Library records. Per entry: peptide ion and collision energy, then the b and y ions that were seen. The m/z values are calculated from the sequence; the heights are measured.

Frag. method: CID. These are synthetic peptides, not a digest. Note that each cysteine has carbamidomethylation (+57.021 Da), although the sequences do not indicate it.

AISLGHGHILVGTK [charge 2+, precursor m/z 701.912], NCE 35
248.160 2 y2+
272.160 3 b3+
305.182 22 y3+
404.250 17 y4+
442.266 2 b5+
443.748 3 b9++
481.283 20 y9++
500.290 8 b10++
509.793 17 y10++
517.334 20 y5+
549.825 8 b11++
566.335 28 y11++
578.335 6 b12++
579.325 21 b6+
609.851 100 y12++
628.859 8 b13++
630.419 12 y6+
636.346 9 b7+
666.393 8 y13++
767.477 16 y7+
773.405 13 b8+
824.499 58 y8+
886.489 24 b9+
961.558 35 y9+
999.573 30 b10+
1018.579 44 y10+
1098.642 53 b11+
1131.663 5 y11+
1155.663 7 b12+
1218.695 12 y12+
1256.711 5 b13+

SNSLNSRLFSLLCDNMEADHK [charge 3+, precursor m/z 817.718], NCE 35
284.172 11 y2+
289.114 11 b3+
422.685 7 y7++
470.236 14 y4+
510.267 4 b9++
553.783 11 b10++
560.213 14 y9++
599.278 14 y5+
603.273 39 b6+
610.325 11 b11++
616.755 11 y10++
666.867 14 b12++
673.297 11 y11++
716.813 50 y12++
730.319 21 y6+
746.882 11 b13++
759.374 11 b7+
790.348 21 y13++
804.396 14 b14++
844.362 25 y7+
846.890 4 y14++
861.417 11 b15++
872.458 14 b8+
924.940 89 y15++
926.938 7 b16++
959.389 46 y8+
968.456 11 y16++
991.459 11 b17++
1019.527 25 b9+
1025.478 32 y17++
1082.020 36 y18++
1084.491 39 b19++
1106.559 36 b10+
1119.419 100 y9+
1125.536 36 y19++
1153.020 21 b20++
1182.557 4 y20++
1219.643 29 b11+
1232.503 25 y10+
1332.727 29 b12+
1432.620 7 y12+

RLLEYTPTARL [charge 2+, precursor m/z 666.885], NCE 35
270.192 3 b2+
288.203 2 y2+
329.698 3 y6++
359.240 1 y3+
383.277 5 b3+
460.288 1 y4+
512.319 33 b4+
557.341 8 y5+
588.835 26 y10++
601.338 41 b10++
658.388 100 y6+
675.382 5 b5+
776.430 29 b6+
821.452 36 y7+
950.494 6 y8+
974.531 10 b8+
1045.568 15 b9+
1063.578 13 y9+
1176.662 12 y10+

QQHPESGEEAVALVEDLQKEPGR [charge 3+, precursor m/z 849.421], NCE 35
329.193 16 y3+
394.183 2 b3+
414.240 3 y7++
458.236 10 y4+
471.754 4 y8++
536.275 2 y9++
585.809 3 y10++
586.331 8 y5+
632.284 1 b12++
642.351 1 y11++
677.870 3 y12++
688.826 2 b13++
714.389 6 y6+
727.404 4 y13++
738.360 2 b14++
762.923 4 y14++
764.332 38 b7+
802.881 2 b15++
827.473 12 y7+
893.375 1 b8+
920.476 4 y17++
942.500 5 y8+
963.992 10 y18++
1028.513 5 y19++
1045.013 2 b19++
1071.543 10 y9+
1077.040 100 y20++
1093.454 2 b10+
1109.535 3 b20++
1145.569 34 y21++
1170.611 5 y10+
1283.695 2 y11+
1354.733 2 y12+

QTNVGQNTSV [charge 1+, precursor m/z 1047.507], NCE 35
344.156 6 b3+
420.209 9 y4+
443.225 21 b4+
500.246 21 b5+
548.267 15 y5+
605.289 67 y6+
628.305 36 b6+
704.357 79 y7+
742.348 27 b7+
818.400 100 y8+
843.396 55 b8+
919.448 9 y9+
930.428 61 b9+

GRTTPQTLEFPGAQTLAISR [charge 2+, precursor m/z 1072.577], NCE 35
315.178 1 b3+
375.235 2 y3+
416.225 2 b4+
446.272 4 y4+
559.356 3 y5+
580.825 2 y11++
614.820 1 b11++
641.337 4 b6+
643.330 1 b12++
645.346 1 y12++
660.404 5 y6+
678.849 2 b13++
701.888 2 y13++
742.384 4 b7+
752.412 4 y14++
788.462 5 y7+
793.402 5 b15++
816.441 1 y15++
849.944 3 b16++
855.468 14 b8+
859.500 4 y8+
864.968 4 y16++
885.463 3 b17++
915.491 3 y17++
916.521 9 y9+
942.005 4 b18++
966.015 2 y18++
984.511 75 b9+
985.521 7 b19++
1013.574 83 y10+
1044.066 11 y19++
1131.579 38 b10+
1160.642 100 y11+
1228.632 2 b11+
1285.654 5 b12+
1289.685 28 y12+
1356.691 8 b13+
1402.769 21 y13+
1484.749 9 b14+
1503.817 22 y14+
1585.797 5 b15+
1631.875 2 y15+
1698.881 7 b16+
1728.928 27 y16+
1769.918 8 b17+
1829.976 7 y17+
1883.002 5 b18+
1931.023 10 y18+
1970.034 10 b19+

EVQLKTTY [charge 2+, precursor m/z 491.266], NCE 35
182.081 71 y1+
229.118 9 b2+
283.129 13 y2+
357.177 7 b3+
377.211 25 y6++
384.177 21 y3+
400.729 12 b7++
426.745 2 y7++
470.261 8 b4+
512.271 100 y4+
598.356 3 b5+
625.356 50 y5+
699.404 3 b6+
753.414 33 y6+
800.451 22 b7+

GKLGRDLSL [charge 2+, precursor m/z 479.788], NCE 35
186.124 28 b2+
219.134 14 y2+
299.208 12 b3+
314.182 5 b6++
332.218 5 y3+
356.229 7 b4+
370.724 13 b7++
387.229 3 y7++
414.240 38 b8++
447.245 2 y4+
451.277 10 y8++
512.330 4 b5+
603.346 3 y5+
627.357 21 b6+
660.367 64 y6+
740.441 24 b7+
773.452 100 y7+
827.473 4 b8+

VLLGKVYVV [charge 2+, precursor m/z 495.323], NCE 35
213.160 40 b2+
217.155 7 y2+
326.244 10 b3+
380.218 2 y3+
383.265 2 b4+
387.250 2 b7++
389.247 11 y7++
436.784 19 b8++
445.789 6 y8++
479.286 4 y4+
511.360 2 b5+
607.381 2 y5+
610.429 2 b6+
664.403 23 y6+
773.492 15 b7+
777.487 100 y7+
872.560 18 b8+
890.571 2 y8+

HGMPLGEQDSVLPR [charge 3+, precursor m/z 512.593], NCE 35
175.119 2 y1+
268.636 2 b5++
272.172 53 y2+
286.182 4 y5++
297.147 4 b6++
326.128 4 b3+
343.695 1 y6++
361.668 27 b7++
385.256 100 y3+
407.725 14 y7++
423.181 1 b4+
425.697 10 b8++
472.246 5 y8++
483.211 21 b9++
484.324 31 y4+
500.757 31 y9++
526.727 33 b10++
536.265 22 b5+
571.356 22 y5+
576.261 70 b11++
593.286 10 b6+
605.825 1 y11++
632.803 91 b12++
681.330 3 b13++
686.383 22 y6+
722.329 21 b7+
814.442 4 y7+
850.388 3 b8+
965.415 2 b9+
1052.447 2 b10+
1151.515 3 b11+

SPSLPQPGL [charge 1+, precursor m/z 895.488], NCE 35
286.176 31 y3+
385.208 8 b4+
482.261 2 b5+
511.287 100 y5+
610.320 66 b6+
624.372 13 y6+
707.372 2 b7+
711.404 3 y7+
764.394 7 b8+
808.456 1 y8+

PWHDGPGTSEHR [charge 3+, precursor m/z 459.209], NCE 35
156.593 3 y2++
175.119 5 y1+
211.103 8 b3++
264.630 8 y4++
268.616 5 b4++
284.139 26 b2+
297.127 5 b5++
312.178 18 y2+
315.154 10 y5++
345.653 8 b6++
374.164 31 b7++
392.191 26 y7++
420.702 51 y8++
421.198 26 b3+
424.688 10 b8++
441.220 36 y3+
478.215 10 y9++
528.253 36 y4+
532.725 8 b10++
536.225 23 b4+
546.745 100 y10++
593.247 15 b5+
601.255 10 b11++
629.300 28 y5+
639.784 23 y11++
686.322 8 y6+
747.321 5 b7+
783.374 5 y7+
840.396 5 y8+

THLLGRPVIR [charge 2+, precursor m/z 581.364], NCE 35
175.119 35 y1+
239.114 75 b2+
288.203 10 y2+
352.198 80 b3+
387.271 20 y3+
405.769 5 y7++
437.767 25 b8++
462.311 25 y8++
465.282 20 b4+
484.324 65 y4+
494.309 15 b9++
522.303 45 b5+
530.841 85 y9++
640.425 10 y5+
678.405 40 b6+
697.447 25 y6+
810.531 25 y7+
874.526 15 b8+
923.615 10 y8+
987.610 100 b9+